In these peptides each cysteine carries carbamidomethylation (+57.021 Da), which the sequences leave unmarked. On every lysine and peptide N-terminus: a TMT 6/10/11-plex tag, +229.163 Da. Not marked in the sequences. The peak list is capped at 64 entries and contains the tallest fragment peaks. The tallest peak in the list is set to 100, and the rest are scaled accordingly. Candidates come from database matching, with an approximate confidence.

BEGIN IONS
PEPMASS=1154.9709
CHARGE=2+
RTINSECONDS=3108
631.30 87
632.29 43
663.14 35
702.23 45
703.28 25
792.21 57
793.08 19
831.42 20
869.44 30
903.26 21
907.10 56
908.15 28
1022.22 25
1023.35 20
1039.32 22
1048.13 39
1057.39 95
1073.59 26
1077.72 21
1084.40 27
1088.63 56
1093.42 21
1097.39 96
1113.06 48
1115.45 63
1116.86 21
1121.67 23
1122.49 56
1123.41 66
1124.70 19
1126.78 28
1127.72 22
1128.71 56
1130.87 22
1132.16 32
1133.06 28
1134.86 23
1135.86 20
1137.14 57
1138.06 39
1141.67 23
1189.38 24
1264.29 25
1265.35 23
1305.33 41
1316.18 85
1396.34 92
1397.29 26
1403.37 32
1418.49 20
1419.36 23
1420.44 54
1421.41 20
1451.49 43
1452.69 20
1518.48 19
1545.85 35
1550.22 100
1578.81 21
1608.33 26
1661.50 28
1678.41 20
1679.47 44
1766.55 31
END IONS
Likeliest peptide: FS[Phospho]GEEGEIEDDESGTENR
Match confidence: highly likely
Theoretical neutral mass: 2307.9219 Da
Bond coverage: 5 of 17
Source protein: Thyroid hormone receptor-associated protein 3 (Thrap3, Q569Z6)
Residues: 923-940
Species: Mus musculus
Observed mass: 2307.927 Da
Assigned peaks:
663.14  y6
792.21  y7
793.08  y7 13C
907.10  y8
908.15  y8 13C
1022.22  y9
1023.35  y9 13C
1189.38  b9-H3PO4
1264.29  y11
1265.35  y11 13C
1419.36  b11-H3PO4

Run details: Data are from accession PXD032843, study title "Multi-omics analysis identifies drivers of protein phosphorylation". Organism(s): Mus musculus. Recorded for this sample: strain: Collaborative Cross strains (mixed in multiplex); material: liver; treatment: fasted 6 hours; extract: Fe-NTA phosphopeptide enrichment; multiplexed samples: male and female mice of 58 Collaborative Cross strains plus pooled reference. The enzyme used for digestion was trypsin. Precursor fragmentation: CID. The fragment scans are low resolution (about ±0.5 m/z).